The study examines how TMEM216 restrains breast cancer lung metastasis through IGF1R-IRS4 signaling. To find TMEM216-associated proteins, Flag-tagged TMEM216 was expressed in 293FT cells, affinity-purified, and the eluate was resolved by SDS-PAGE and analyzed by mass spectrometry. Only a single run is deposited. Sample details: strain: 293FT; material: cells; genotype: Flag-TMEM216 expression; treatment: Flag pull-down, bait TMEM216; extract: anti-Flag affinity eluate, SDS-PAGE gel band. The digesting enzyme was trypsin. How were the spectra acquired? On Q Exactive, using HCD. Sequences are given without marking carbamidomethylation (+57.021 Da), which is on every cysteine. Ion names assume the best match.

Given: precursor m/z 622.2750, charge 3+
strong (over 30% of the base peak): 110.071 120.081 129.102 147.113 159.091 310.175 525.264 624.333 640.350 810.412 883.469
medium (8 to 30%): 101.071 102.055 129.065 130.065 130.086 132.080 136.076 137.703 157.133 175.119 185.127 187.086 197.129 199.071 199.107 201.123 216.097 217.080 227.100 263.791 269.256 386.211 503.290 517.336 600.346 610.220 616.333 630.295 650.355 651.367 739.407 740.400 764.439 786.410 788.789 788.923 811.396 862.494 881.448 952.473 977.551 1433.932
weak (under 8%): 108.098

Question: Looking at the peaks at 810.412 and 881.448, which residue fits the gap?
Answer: Subtraction gives 71.036, which matches the residue mass of alanine (A) (71.037).

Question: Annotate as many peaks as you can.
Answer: {"imm W": 159.091, "y4": 525.264, "y5": 624.333, "y6": 810.412, "y1-H2O": 129.102, "y2": 310.175, "y1": 147.113, "imm E": 102.055, "imm Y": 136.076, "b2-CH4SO": 199.071, "y1-NH3": 130.086, "b5": 610.220, "y7": 881.448, "imm Q": 101.071}

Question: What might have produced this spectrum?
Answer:
#1 M[+15.9949]DSM[+15.9949]LSSEAAWVSQYK (prob. 0.99)

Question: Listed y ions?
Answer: y1, y2, y4, y5, y6 and y7.

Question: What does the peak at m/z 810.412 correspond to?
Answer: m/z 810.412: y6, the last 6 residues (WVSQYK), charge 1+.

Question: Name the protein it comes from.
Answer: RAD50-interacting protein 1 (RINT1, Q6NUQ1), residues 450 to 465.

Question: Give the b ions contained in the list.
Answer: b5.